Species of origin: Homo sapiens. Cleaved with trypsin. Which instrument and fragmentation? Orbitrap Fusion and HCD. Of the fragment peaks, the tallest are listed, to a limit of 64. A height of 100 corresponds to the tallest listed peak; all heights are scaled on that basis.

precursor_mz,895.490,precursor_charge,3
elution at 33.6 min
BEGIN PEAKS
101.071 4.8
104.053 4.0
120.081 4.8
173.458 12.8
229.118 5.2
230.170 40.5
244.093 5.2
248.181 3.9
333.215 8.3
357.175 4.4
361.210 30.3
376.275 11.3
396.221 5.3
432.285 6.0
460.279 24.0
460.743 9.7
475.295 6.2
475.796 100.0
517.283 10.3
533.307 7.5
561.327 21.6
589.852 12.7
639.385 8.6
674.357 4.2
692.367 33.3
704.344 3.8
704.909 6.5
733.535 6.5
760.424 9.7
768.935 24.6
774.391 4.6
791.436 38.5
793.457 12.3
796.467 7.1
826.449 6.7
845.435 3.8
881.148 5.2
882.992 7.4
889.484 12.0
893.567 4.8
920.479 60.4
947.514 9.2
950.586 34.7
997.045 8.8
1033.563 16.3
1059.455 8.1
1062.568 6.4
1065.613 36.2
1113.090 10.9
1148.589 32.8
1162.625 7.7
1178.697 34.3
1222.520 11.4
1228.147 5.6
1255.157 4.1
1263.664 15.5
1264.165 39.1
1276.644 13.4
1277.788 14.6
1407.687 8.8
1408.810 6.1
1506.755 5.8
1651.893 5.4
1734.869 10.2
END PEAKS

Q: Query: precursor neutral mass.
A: It comes to 2683.448 Da, via (m/z − 1.00728) × 3.

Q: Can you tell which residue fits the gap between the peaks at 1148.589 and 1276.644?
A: Taking the difference yields 128.055, in agreement with glutamine (Q), residue mass 128.059.

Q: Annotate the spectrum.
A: {"y1": 376.275, "y2": 733.535, "y3": 893.567, "y4": 950.586, "y4++": 475.796, "y5": 1065.613, "y5++": 533.307, "y6": 1178.697, "y6++": 589.852, "y7++": 639.385, "y8": 1408.810, "y8++": 704.909, "y9++": 768.935, "y10": 1651.893, "y10++": 826.449, "y11++": 882.992, "y12++": 947.514, "y13++": 997.045, "y14++": 1062.568, "y15++": 1113.090, "y16++": 1162.625, "b1": 361.210, "b2": 460.279, "b3": 561.327, "b4": 692.367, "b5": 791.436, "b6": 920.479, "b7": 1033.563, "b8": 1148.589, "b9": 1276.644, "b10": 1407.687, "b11": 1506.755, "b13": 1734.869, "y9-NH3++": 760.424, "b4-H2O": 674.357, "a1": 333.215, "a2": 432.285, "prec-H2O+++": 889.484, "int(VE)": 229.118, "int(DQ)": 244.093, "int(IDQ)": 357.175, "imm Q": 101.071, "imm M": 104.053, "cleaved tag": 230.170}

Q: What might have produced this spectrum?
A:
#1 (tmt)-MVTMVEIDQMVIDGC(cam)K(tmt)K(tmt)	0.99

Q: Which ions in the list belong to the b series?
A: b1, b2, b3, b4, b5, b6, b7, b8, b9, b10, b11 and b13.

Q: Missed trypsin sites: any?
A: 1 altogether: after K16.

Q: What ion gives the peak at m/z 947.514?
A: m/z 947.514 is y12++: the last 12 residues (EIDQMVIDGCKK), charge 2+.

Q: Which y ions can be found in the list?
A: y1, y2, y3, y4, y5, y6, y7, y8, y9, y10, y11, y12, y13, y14, y15 and y16.